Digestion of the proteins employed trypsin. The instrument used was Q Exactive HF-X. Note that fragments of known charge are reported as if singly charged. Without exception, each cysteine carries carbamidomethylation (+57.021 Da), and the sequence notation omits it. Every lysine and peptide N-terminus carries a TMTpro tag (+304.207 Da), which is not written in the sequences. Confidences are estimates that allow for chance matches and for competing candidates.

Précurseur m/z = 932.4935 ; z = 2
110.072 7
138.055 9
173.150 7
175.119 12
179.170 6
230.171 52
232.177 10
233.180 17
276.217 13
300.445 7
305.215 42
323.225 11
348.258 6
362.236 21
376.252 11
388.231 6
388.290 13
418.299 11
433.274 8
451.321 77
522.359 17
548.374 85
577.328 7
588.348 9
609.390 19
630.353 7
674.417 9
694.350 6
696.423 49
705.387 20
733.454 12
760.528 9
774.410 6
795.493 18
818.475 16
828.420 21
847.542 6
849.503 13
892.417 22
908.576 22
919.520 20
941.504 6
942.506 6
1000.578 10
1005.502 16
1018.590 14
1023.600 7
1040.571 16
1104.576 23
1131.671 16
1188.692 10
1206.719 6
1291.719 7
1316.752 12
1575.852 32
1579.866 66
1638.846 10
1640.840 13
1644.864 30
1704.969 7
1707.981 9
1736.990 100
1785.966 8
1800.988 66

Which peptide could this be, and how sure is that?
GM(ox)GGAM(ox)DLVSSAK (prob. 99%)

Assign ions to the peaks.
ion	m/z
whole tag	305.22
b1	362.24
y1	451.32
y2	522.36
y3	609.39
b5-64	630.35
b5	694.35
y4	696.42
y5	795.49
b7-64	892.42
y6	908.58
b8-64	1005.50
y7	1023.60
b9-64	1104.58
y11-64	1291.72

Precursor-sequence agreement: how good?
theoretical_mz=932.4936; error=-0.1 ppm.

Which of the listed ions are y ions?
y1, y2, y3, y4, y5, y6 and y7.

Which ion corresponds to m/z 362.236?
The peak at m/z 362.236 is the ion b1, which here means the first residue (G), charge 1+.

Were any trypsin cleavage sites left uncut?
None.